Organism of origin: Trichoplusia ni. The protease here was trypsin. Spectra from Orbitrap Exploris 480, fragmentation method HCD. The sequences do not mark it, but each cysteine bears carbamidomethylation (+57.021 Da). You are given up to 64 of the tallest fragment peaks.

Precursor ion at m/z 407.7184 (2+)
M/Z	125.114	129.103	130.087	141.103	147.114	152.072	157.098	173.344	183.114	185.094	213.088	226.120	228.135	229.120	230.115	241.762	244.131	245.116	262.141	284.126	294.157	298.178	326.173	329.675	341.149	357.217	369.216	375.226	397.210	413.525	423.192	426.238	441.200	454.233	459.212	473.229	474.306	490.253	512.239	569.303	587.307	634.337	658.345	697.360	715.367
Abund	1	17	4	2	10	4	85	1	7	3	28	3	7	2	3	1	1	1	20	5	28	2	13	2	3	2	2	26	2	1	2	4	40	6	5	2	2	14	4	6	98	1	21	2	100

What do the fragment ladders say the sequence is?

Converting the precursor at m/z 407.7184 (2+) to neutral mass gives 813.422 Da.

The y-ion series, read from the C-terminus, with a start of 19.018 (water plus a proton):
y1 147.114: +128.096 = K
y2 262.141: +115.027 = D
y3 375.226: +113.085 = L/I
y4 490.253: +115.027 = D
y5 587.307: +97.054 = P
y6 658.345: +71.038 = A
y7 715.367: +57.022 = G
Step from the last y ion to MH+: 99.06 = V

b ions in order from the N-terminus, measured from a proton (1.007):
b(n) 157.098: +156.091 = a gap, perhaps R, or G + V
b(n) 228.135: +71.037 = A

The peptide VGAPDLDK is the match, with a theoretical mass of 813.423 Da. The steps do not tell L from I, so the letters chosen there are not shown by the ladders.

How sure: 99%
Assignments: 129.103 (a2+), 130.087 (y1-NH3+), 147.114 (y1+), 157.098 (b2+), 185.094 (int. PD-CO), 213.088 (int. PD), 226.120 (int. GAP), 228.135 (b3+), 229.120 (int. DL), 244.131 (y2-H2O+), 245.116 (y2-NH3+), 262.141 (y2+), 284.126 (int. APD), 294.157 (y5++), 326.173 (int. PDL), 329.675 (y6++), 341.149 (int. GAPD), 357.217 (y3-H2O+), 375.226 (y3+), 397.210 (int. APDL), 441.200 (int. PDLD), 473.229 (y4-NH3+), 490.253 (y4+), 587.307 (y5+), 658.345 (y6+), 697.360 (y7-H2O+), 715.367 (y7+)